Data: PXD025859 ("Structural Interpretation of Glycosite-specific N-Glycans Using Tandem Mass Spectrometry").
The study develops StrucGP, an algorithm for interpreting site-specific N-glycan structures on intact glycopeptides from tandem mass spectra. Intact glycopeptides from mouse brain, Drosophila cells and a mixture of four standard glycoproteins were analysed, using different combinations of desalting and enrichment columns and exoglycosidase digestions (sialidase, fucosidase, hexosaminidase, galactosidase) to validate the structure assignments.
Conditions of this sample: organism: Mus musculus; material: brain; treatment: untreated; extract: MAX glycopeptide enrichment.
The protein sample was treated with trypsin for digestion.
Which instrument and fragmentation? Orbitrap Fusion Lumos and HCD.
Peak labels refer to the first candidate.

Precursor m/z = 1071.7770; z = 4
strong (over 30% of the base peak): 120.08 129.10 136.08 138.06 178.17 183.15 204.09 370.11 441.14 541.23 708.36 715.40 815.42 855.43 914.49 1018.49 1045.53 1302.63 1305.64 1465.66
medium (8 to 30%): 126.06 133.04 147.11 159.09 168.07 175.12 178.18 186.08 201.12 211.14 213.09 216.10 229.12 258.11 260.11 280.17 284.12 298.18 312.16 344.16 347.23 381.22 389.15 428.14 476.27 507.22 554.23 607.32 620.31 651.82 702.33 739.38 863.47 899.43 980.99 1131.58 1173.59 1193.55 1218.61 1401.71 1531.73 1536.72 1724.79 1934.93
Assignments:
  147.11 y(1)
  347.23 y(3)
  476.27 y(4)
  607.32 y(5)
  708.36 y(6)
  855.43 y(7)
  1018.49 y(8)
  1131.58 y(9)
  1218.61 y(10)
  1305.64 y(11)
  1465.66 y(12)
  1536.72 y(13)
  1724.79 y(15)
  1934.93 y(17)
  702.33 b(6)
  815.42 b(7)
  914.49 b(8)
  1045.53 b(9)
  1173.59 b(10)
  1302.63 b(11)
  651.82 b(11)²⁺
  1401.71 b(12)
  129.10 y(1)-H2O
  211.14 b(2)-NH3
  201.12 internal TV
  216.10 internal SQ
  229.12 internal VE
  258.11 internal QE
  260.11 internal MQ
  280.17 internal PLS-H2O
  298.18 internal PLS
  344.16 internal SQQ
  389.15 internal MQE
  507.22 internal SQQY
  120.08 Imm-F
  133.04 Imm-C(cam)
  136.08 Imm-Y
Putative IDs:
1. KVEETDIVMQEVETVSQQYLPLSTAC(cam)SSIYFTMESLK - confident, 99%
Theoretical neutral mass: 4283.0575 Da
Error: +5.0 ppm
Cleavages seen: 21 of 36
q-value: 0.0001
Observed mass: 4283.079 Da
Order taken from the database: K1-D6, E13-L20, P21-L22, S23-T24, S35-L36